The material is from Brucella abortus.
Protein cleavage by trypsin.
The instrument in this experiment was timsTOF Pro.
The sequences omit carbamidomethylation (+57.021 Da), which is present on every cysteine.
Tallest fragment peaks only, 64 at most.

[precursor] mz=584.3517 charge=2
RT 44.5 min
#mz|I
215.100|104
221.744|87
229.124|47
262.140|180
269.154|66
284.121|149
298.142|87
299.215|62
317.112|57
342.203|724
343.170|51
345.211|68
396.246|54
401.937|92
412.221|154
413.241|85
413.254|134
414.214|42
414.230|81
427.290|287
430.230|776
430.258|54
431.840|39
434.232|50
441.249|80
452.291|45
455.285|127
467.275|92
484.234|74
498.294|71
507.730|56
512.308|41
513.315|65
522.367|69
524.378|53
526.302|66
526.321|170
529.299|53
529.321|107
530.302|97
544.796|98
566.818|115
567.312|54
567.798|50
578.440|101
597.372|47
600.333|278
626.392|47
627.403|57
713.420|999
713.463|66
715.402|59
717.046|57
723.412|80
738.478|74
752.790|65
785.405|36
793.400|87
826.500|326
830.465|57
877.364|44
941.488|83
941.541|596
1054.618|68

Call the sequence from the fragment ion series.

Precursor m/z 584.3517, charge 2+, neutral mass 1166.689 Da.

y ions in order from the C-terminus, measured from water plus a proton (19.018):
y2 262.140: +243.122 = perhaps D + K, or R + S (order unknown)
y4 430.230: +168.090 = perhaps A + P (order unknown)
y5 529.299: +99.069 = V
y6 600.333: +71.034 = A
y7 713.420: +113.087 = L/I
y8 826.500: +113.080 = L/I
y9 941.541: +115.041 = D
y10 1054.618: +113.077 = L/I
The last y ion falls 113.08 short of MH+, which corresponds to L/I

b series (read from the N-terminus; start 1.007, a proton):
b ion 342.203: +341.196 = a gap, left open
b ion 455.285: +113.082 = L/I
b ion 738.478: +283.193 = a gap, left open

These steps get as far as LLDLLAV<168.090><243.122>, leaving the gaps open. L = Leu or Ile.

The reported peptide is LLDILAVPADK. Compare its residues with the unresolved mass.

PA accounts for the 168.090 gap (calc. 168.090).
DK accounts for the 243.122 gap (calc. 243.122).
Peptide mass: 1166.691 Da (calculated).

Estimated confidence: 0.99
Labelled peaks:
262.140,y2
342.203,b3
412.221,y4-H2O
413.241,int. DILA
427.290,a4
430.230,y4
455.285,b4
529.299,y5
600.333,y6
713.420,y7
738.478,b7
826.500,y8
941.541,y9
1054.618,y10